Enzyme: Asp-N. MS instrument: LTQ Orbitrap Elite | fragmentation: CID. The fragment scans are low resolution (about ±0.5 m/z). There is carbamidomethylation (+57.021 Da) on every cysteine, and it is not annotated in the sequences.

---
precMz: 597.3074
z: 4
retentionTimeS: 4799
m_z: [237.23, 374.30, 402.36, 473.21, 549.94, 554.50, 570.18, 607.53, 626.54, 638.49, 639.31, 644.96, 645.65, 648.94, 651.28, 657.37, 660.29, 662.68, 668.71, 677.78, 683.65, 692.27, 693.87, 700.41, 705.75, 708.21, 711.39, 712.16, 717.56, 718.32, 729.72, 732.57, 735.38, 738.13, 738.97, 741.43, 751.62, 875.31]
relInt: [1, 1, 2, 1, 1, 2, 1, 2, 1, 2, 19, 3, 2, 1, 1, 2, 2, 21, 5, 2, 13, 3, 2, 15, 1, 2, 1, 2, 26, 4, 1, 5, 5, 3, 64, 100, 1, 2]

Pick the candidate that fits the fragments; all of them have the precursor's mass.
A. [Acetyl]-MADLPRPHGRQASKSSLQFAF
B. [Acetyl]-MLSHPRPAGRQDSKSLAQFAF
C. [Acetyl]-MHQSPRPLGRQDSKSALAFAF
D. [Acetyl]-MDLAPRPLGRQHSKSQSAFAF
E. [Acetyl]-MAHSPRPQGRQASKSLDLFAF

Option D. b and y ions that find a matching peak: 12 for A, 7 for B, 9 for C, 16 for D and 10 for E.

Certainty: near certain
Matched peaks:
  741.43 b20+++
  717.56 b19+++ or y13-NH3++
  662.68 y18+++ or b18-H2O+++
  639.31 b11++
  700.41 y19+++
  644.96 b17+++